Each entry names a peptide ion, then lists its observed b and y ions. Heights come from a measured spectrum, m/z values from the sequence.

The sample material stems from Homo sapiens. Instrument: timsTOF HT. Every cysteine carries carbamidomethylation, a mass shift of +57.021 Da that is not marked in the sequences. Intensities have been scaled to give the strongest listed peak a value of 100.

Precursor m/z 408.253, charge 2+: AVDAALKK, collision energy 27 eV
275.208=11.5 y2+
286.140=7.7 b3+
357.177=9.1 b4+
388.292=6.2 y3+
428.214=4.2 b5+
459.329=12.8 y4+
530.366=29.2 y5+
541.298=1.8 b6+
645.393=100.0 y6+
744.461=15.4 y7+

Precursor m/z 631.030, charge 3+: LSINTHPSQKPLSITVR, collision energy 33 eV
375.235=18.2 y3+
393.248=36.0 y7++
488.319=36.0 y4+
553.801=31.0 b10++
564.840=36.5 y10++
575.351=45.3 y5+
602.328=37.9 b11++
613.367=81.8 y11++
666.357=21.7 b6+
681.896=64.1 y12++
688.435=39.4 y6+
732.420=95.6 y13++
763.410=16.7 b7+
785.488=100.0 y7+
789.442=90.6 y14++
845.984=67.0 y15++
889.500=32.0 y16++
913.583=28.1 y8+
978.500=20.7 b9+
1106.595=18.2 b10+
1128.674=39.4 y10+
1225.726=20.2 y11+

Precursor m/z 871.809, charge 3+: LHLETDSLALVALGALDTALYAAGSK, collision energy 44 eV
251.150=21.4 b2+
291.166=43.8 y3+
362.203=70.1 y4+
364.234=21.4 b3+
398.695=53.1 b7++
433.241=31.7 y5+
441.240=34.8 y9++
455.237=61.6 b8++
490.756=54.9 b9++
493.277=23.7 b4+
547.298=94.6 b10++
594.325=20.1 b5+
596.304=62.1 y6+
596.832=35.3 b11++
619.325=13.0 y13++
632.351=84.4 b12++
675.867=24.5 y14++
688.893=16.5 b13++
709.352=42.4 b6+
709.388=50.0 y7+
711.385=49.6 y15++
717.404=42.8 b14++
752.922=26.8 b15++
780.425=25.9 y8+
796.384=25.9 b7+
881.473=80.8 y9+
909.468=43.3 b8+
909.522=20.1 y19++
917.501=57.1 b18++
953.038=46.9 y20++
980.505=100.0 b9+
996.500=37.5 y10+
1093.589=62.5 b10+
1109.584=33.5 y11+
1180.621=25.9 y12+
1192.657=21.4 b11+
1237.642=36.2 y13+
1263.694=18.3 b12+
1350.726=19.6 y14+
1376.778=27.7 b13+
1421.763=16.1 y15+
1617.921=30.8 b16+

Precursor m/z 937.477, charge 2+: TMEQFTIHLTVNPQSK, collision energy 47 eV
459.256=39.7 y4+
573.299=60.3 y5+
672.367=75.6 y6+
738.313=66.7 b6+
773.415=100.0 y7+
988.456=39.7 b8+
1023.558=43.6 y9+
1101.540=71.8 b9+
1136.642=44.9 y10+
1237.690=68.0 y11+
1384.758=47.4 y12+